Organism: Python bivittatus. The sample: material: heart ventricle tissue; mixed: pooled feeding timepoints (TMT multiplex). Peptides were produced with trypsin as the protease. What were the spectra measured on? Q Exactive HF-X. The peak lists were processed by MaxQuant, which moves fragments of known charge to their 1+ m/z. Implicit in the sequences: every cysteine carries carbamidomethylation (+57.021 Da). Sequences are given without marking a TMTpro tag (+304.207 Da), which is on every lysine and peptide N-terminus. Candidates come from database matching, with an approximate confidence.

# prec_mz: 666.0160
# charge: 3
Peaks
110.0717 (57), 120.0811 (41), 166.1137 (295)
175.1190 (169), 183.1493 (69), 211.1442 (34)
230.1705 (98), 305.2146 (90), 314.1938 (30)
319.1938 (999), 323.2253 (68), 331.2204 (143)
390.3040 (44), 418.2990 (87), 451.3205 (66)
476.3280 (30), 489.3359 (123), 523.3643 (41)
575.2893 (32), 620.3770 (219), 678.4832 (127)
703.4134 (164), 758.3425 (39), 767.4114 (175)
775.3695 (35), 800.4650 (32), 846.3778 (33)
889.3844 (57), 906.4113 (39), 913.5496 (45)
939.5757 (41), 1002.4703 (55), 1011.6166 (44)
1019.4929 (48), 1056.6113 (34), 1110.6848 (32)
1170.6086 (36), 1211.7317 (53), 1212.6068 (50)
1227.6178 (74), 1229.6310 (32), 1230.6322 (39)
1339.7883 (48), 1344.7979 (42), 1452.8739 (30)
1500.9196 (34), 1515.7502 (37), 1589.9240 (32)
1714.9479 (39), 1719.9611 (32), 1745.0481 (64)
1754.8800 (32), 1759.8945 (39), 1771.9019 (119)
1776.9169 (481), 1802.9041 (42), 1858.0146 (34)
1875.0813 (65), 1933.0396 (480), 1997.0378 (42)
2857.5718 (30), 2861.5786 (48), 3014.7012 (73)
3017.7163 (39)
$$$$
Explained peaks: y1 (175.12), y2 (331.22), y2 2+ (166.11), y4 (575.29), y6 (775.37), y7 (906.41), y8 (1019.49), y10 (1229.63), b1 (418.30), b2 (489.34), b3 (620.38), b4 (767.41), y2-NH3 (314.19), y6-NH3 (758.34), y7-NH3 (889.38), y8-NH3 (1002.47), y10-NH3 (1212.61), b4-CH4SO (703.41), b5-CH4SO (800.47), b6-CH4SO (913.55), a1 (390.30), tag ion (305.21), y10 M+1 (1230.63)
Likeliest peptide: IAMM[Oxidation]PLLMAEEDRR
Match confidence: high
Error: -0.7 ppm | Explained intensity: 35% | Cleavages seen: 10 of 13 | Protein match: NADH dehydrogenase [ubiquinone] 1 alpha subcomplex subunit 13 (NDUFA13, A0A9F2QZF5) | Protein positions: 71-84 | Measured neutral mass: 1995.026 Da